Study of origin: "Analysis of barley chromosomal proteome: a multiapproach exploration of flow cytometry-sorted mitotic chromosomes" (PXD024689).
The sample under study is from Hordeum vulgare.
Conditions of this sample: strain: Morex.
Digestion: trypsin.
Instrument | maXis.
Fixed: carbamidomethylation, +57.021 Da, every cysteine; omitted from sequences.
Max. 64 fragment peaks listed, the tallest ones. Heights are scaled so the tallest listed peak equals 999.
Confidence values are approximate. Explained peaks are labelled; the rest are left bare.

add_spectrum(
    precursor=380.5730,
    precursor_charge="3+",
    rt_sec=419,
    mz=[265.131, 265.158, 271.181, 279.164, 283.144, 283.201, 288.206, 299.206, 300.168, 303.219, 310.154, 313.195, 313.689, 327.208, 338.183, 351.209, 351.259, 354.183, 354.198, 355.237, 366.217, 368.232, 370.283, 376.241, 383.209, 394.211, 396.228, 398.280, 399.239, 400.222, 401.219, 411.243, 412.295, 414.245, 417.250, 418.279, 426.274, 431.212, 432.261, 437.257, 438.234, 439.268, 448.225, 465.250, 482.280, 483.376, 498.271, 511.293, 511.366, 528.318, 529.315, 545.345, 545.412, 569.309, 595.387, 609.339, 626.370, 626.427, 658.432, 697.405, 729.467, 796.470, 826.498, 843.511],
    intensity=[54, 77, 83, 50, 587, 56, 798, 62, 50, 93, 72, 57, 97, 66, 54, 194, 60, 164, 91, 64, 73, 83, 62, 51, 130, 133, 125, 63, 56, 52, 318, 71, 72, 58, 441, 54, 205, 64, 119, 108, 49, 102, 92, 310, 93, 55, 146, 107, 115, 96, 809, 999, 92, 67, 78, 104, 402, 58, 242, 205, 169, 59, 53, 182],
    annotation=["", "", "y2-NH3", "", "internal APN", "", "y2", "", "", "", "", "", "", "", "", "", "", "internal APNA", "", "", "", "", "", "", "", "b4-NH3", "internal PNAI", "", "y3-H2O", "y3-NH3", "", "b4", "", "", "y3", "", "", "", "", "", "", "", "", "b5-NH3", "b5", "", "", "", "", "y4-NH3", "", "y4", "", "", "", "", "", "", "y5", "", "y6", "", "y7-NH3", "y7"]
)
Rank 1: KAPNAIKEIR
ID confidence: low, 50%
Could also be: KAPNAIKELR (low, 50%)
I/L variants: identical fragment masses.
Precursor neutral mass: 1138.697 Da